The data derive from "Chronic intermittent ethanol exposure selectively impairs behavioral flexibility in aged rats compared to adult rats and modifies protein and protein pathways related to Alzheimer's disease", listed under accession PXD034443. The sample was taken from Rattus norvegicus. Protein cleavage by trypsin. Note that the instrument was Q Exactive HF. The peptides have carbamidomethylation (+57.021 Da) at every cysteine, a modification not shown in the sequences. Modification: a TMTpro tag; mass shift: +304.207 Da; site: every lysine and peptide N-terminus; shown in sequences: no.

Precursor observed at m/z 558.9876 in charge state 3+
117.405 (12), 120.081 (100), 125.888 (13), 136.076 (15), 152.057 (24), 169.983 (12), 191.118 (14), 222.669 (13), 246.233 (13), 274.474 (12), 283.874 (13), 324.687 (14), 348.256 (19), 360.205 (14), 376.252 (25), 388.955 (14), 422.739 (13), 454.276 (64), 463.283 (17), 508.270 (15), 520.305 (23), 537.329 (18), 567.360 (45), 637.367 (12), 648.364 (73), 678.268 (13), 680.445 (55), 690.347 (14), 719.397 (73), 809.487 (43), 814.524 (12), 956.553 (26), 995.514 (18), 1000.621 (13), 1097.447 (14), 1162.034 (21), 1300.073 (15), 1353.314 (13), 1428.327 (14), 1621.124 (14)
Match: ASGQAFELILS[Dehydrated]PR (85%) / something unlisted (15%)
Precursor error: -0.9 ppm
Matched intensity: 60%
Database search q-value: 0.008
Observed mass: 1673.941 Da
Residues whose order the peaks leave open: L10-R13
Fragment annotation: 120.081 F immonium, 719.397 b5, 648.364 b4, 454.276 y4, 680.445 y6, 567.360 y5, 809.487 y7, 956.553 y8, 376.252 b1, 520.305 b3, 348.256 a1, 995.514 b7, 463.283 b2